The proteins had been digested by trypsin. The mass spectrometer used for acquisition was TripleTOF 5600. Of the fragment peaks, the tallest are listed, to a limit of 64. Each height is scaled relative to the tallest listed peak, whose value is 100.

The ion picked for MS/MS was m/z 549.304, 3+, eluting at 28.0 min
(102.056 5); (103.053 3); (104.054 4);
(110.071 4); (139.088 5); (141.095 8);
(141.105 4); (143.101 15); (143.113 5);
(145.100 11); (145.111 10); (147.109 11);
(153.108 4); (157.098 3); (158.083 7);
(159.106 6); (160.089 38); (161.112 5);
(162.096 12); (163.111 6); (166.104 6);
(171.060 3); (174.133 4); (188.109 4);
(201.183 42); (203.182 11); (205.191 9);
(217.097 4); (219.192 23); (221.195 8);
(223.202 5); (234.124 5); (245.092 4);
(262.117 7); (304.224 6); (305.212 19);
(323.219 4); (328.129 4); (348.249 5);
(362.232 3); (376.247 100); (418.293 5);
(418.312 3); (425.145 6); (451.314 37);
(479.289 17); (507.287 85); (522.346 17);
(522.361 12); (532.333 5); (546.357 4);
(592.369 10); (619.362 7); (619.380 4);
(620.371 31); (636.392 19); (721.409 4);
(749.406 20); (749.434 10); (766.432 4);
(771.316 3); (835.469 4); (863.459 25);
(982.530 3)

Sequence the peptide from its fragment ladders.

The precursor appears at m/z 549.304 with charge 3+; its neutral mass is 1644.890 Da.

The y-ion series, read from the C-terminus, with a start of 19.018 (water plus a proton):
y1 451.314: +432.296 = K(+304.21)
y2 522.361: +71.047 = A
y3 636.392: +114.031 = N
What remains between the final y ion and the whole peptide (MH+)? 1009.51 = a gap of unknown composition

Starting from a proton (1.007), the b series reads from the N-terminus:
b1 376.247: +375.240 = A with the terminal +304.21
b2 507.287: +131.040 = M
b3 620.371: +113.084 = L/I
b4 749.406: +129.035 = E
b5 863.459: +114.053 = N

Joining the ladders at b 863.459 and y 636.392: 147.05 = F

The spectrum is assigned to (itraq8)-AMIENFNAK(itraq8), calculated mass 1644.912 Da. Telling L from I takes more than these masses.

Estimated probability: 0.99
Annotation:
451.314 → y1
522.361 → y2
636.392 → y3
376.247 → b1
507.287 → b2
620.371 → b3
749.406 → b4
863.459 → b5
619.380 → y3-17
766.432 → y4-17
348.249 → a1
479.289 → a2
592.369 → a3
234.124 → int(NF-28)
262.117 → int(NF)
104.054 → M immonium
305.212 → whole tag